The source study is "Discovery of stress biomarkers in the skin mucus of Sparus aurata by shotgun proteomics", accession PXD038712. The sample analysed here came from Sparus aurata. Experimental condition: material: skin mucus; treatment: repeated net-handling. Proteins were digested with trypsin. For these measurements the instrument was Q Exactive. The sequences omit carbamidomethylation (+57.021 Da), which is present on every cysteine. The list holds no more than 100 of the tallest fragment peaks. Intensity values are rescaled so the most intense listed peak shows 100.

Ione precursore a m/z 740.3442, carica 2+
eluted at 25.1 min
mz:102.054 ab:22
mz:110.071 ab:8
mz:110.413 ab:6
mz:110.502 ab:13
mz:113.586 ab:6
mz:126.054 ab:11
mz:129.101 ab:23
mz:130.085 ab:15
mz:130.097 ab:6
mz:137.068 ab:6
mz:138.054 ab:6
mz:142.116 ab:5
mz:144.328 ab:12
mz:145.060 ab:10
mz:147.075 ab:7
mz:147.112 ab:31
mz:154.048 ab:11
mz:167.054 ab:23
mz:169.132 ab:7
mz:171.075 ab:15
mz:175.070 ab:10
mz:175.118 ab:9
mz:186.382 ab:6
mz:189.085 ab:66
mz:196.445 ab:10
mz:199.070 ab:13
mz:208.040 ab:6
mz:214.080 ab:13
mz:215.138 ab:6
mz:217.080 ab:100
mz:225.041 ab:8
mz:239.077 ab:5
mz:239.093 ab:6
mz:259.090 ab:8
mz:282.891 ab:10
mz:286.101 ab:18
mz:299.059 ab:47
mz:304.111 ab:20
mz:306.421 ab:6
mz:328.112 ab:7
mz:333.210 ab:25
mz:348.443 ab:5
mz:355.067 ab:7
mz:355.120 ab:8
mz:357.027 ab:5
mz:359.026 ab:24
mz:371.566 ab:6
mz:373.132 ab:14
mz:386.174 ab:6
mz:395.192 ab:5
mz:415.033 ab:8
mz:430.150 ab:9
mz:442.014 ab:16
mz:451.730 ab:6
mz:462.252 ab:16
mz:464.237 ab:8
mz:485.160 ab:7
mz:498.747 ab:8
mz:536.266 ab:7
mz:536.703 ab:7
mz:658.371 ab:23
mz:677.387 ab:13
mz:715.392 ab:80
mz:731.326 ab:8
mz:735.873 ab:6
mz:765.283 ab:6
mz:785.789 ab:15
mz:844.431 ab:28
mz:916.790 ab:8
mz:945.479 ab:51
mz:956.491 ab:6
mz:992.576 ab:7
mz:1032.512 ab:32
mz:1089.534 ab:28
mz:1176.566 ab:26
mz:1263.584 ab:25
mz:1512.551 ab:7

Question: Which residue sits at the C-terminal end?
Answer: K (lysine).

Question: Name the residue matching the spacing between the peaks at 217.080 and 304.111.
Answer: For a gap of 87.031, the match is serine (S), with residue mass 87.032.

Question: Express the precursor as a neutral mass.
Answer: 1478.674 Da; that is (m/z − 1.00728) times 2.

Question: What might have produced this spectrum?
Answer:
  SESSGSTEGPVESVK: very strong, 99%

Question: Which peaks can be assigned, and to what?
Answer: y1 +K (147.112); y3 +SV (333.210); y4 +E (462.252); y6 +PV (658.371); y7 +G (715.392); y8 +E (844.431); y9 +T (945.479); y10 +S (1032.512); y11 +G (1089.534); y12 +S (1176.566); y13 +S (1263.584); b2 +SE (217.080); b3 +S (304.111); b8 (765.283); y1-18 (129.101); y1-17 (130.085); y9-18^2 (464.237); y11-18^2 (536.266); b2-18 (199.070); b3-18 (286.101); b4-18 (373.132); b5-18 (430.150); a2 (189.085); prec-18^2 (731.326); int(SG) (145.060); int(SS-28) (147.075); int(SS) (175.070); immonium E (102.054)

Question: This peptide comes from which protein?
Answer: Interleukin enhancer binding factor 3a (LOC115585485, A0A671XQJ5), residues 542 to 556.